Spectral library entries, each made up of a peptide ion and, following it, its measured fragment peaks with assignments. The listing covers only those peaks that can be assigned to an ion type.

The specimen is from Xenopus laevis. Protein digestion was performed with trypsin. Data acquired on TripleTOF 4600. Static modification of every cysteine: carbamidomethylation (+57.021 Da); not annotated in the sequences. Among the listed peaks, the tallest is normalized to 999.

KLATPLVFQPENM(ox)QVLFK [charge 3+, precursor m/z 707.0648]
294.182   147 y2;
362.238   108 b7++;
396.267   281 b4-H2O;
407.265   98 y3;
506.338   88 y4;
624.414   463 b6;
715.309   108 PENM(ox)QV internal;
723.480   999 b7;
848.462   79 b15-NH3++;
870.560   265 b8;
895.482   246 y7;
998.615   332 b9;
1024.531   205 y8;
1121.573   685 y9
Reliability: very strong, 99%